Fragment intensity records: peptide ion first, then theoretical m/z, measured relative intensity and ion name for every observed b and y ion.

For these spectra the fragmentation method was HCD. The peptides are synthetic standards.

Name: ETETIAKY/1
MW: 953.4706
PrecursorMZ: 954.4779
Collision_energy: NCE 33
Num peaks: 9
231.098 61 b2+
310.176 75 y2+
360.140 43 b3+
381.213 55 y3+
461.188 100 b4+
494.297 19 y4+
574.272 10 b5+
595.345 16 y5+
645.309 16 b6+

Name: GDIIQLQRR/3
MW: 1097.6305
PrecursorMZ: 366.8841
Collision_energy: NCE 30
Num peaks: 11
173.056 6 b2+
175.119 9 y1+
286.140 2 b3+
286.685 3 y4++
350.714 33 y5++
407.256 100 y6++
459.279 1 y3+
463.798 51 y7++
521.312 4 y8++
572.363 3 y4+
700.421 3 y5+

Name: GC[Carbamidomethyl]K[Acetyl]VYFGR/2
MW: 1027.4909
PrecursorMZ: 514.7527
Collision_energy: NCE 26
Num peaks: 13
175.119 3 y1+
218.059 23 b2+
232.140 17 y2+
379.209 28 y3+
388.165 59 b3+
406.227 22 y6++
486.242 16 y7++
487.233 16 b4+
542.272 100 y4+
641.341 95 y5+
650.297 5 b5+
797.365 2 b6+
811.446 81 y6+

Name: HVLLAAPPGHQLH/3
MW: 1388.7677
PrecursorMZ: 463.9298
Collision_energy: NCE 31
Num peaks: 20
156.077 34 y1+
237.135 34 b2+
267.643 4 y4++
267.674 2 b5++
269.161 4 y2+
303.192 2 b6++
344.680 26 y6++
350.219 15 b3+
393.206 100 y7++
397.219 5 y3+
428.725 3 y8++
463.303 20 b4+
520.785 2 y10++
534.340 45 b5+
591.300 13 y5+
605.377 71 b6+
688.353 78 y6+
785.405 36 y7+
856.442 3 y8+
927.480 3 y9+

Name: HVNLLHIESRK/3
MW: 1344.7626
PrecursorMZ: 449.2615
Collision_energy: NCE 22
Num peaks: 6
357.706 100 b6++
385.219 50 y6++
519.289 50 y4+
555.325 100 y9++
604.859 100 y10++
632.373 100 y5+

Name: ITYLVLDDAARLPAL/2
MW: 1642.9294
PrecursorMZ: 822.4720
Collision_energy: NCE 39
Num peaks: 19
132.102 9 y1+
203.139 10 y2+
215.139 30 b2+
300.192 49 y3+
378.202 76 b3+
413.276 11 y4+
491.286 20 b4+
569.377 20 y5+
590.355 7 b5+
640.414 18 y6+
711.451 94 y7+
826.478 72 y8+
941.505 77 y9+
1054.589 100 y10+
1153.658 67 y11+
1231.668 21 b11+
1266.742 18 y12+
1429.805 10 y13+
1530.853 4 y14+

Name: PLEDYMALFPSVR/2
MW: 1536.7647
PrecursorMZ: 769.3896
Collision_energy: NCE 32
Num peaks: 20
175.119 27 y1+
211.144 81 b2+
274.187 2 y2+
340.187 50 b3+
361.219 5 y3+
455.214 71 b4+
458.272 83 y4+
605.341 71 y5+
618.277 25 b5+
718.425 61 y6+
749.317 8 b6+
789.462 100 y7+
820.355 13 b7+
920.502 87 y8+
933.439 7 b8+
1080.507 2 b9+
1083.566 52 y9+
1198.593 52 y10+
1327.635 89 y11+
1440.719 22 y12+

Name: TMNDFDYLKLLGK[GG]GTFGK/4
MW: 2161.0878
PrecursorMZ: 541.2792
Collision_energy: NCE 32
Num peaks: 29
147.113 22 y1+
204.134 47 y2+
233.095 52 b2+
347.138 5 b3+
351.203 33 y3+
376.208 17 y6++
404.719 13 y7++
452.250 19 y4+
461.261 12 y8++
462.165 25 b4+
480.285 3 y12+++
509.272 100 y5+
517.803 5 y9++
581.851 50 y10++
605.993 6 y15+++
609.234 4 b5+
638.393 41 y11++
719.924 44 y12++
724.261 7 b6+
751.410 35 y6+
777.438 78 y13++
808.431 94 y7+
850.972 57 y14++
908.486 52 y15++
921.515 51 y8+
965.507 15 y16++
1034.599 42 y9+
1162.694 15 y10+
1241.587 4 b10+

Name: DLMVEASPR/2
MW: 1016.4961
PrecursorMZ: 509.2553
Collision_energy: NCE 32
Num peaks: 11
175.119 5 y1+
229.118 75 b2+
272.172 7 y2+
329.680 2 y6++
359.204 12 y3+
360.159 24 b3+
430.241 40 y4+
459.227 2 b4+
559.283 100 y5+
658.352 90 y6+
789.392 54 y7+

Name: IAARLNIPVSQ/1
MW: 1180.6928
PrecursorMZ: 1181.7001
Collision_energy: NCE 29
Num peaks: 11
234.108 10 y2+
412.267 50 b4+
430.230 100 y4+
525.351 15 b5+
543.314 16 y5+
639.394 35 b6+
752.478 81 b7+
926.542 7 y8+
948.599 18 b9+
997.579 11 y9+
1035.631 73 b10+

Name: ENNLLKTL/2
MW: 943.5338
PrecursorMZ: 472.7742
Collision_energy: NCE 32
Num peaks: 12
132.102 46 y1+
233.150 57 y2+
244.093 40 b2+
358.136 30 b3+
361.245 100 y3+
471.220 13 b4+
474.329 54 y4+
584.304 5 b5+
587.413 13 y5+
701.456 16 y6+
813.446 8 b7+
815.499 4 y7+

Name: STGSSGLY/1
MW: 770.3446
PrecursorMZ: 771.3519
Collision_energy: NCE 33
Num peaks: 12
182.081 76 y1+
189.087 76 b2+
246.108 33 b3+
295.165 100 y2+
333.140 45 b4+
352.187 33 y3+
420.173 30 b5+
439.219 30 y4+
477.194 94 b6+
526.251 100 y5+
583.272 30 y6+
590.278 91 b7+